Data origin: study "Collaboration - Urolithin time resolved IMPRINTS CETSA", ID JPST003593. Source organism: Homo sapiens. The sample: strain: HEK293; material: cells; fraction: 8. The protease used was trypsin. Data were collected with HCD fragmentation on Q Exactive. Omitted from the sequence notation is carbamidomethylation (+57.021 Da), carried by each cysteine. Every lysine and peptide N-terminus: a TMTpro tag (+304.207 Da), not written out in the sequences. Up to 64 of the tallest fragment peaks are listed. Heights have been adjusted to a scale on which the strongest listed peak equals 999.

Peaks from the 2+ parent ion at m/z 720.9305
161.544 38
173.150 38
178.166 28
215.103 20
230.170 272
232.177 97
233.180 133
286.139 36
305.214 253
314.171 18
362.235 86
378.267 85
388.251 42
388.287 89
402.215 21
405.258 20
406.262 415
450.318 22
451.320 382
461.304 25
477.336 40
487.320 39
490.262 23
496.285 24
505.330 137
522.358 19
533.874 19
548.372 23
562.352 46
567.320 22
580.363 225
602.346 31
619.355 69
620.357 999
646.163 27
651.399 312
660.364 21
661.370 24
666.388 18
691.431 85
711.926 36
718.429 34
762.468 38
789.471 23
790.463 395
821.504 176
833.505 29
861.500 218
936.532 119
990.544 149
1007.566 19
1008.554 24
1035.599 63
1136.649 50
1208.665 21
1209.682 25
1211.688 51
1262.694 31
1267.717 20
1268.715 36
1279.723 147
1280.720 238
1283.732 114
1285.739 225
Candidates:
  TVDVAAEK	99%
Modifications: only the fixed ones
Share of listed intensity explained: 65%
From protein: SAP domain-containing ribonucleoprotein (SARNP, P82979)
Position in protein: 81-88
Order not fixed by the main ion series: V4-A5
Fragment assignments: 451.320 is y1 | 580.363 is y2 | 651.399 is y3 | 821.504 is y5 | 936.532 is y6 | 1035.599 is y7 | 406.262 is b1 | 505.330 is b2 | 620.357 is b3 | 790.463 is b5 | 861.500 is b6 | 990.544 is b7 | 562.352 is y2-18 | 487.320 is b2-18 | 602.346 is b3-18 | 378.267 is a1 | 477.336 is a2 | 762.468 is a5 | 833.505 is a6 | 711.926 is precursor-18^2 | 215.103 is internal VD | 286.139 is internal DVA | 314.171 is internal VDV | 305.214 is tag ion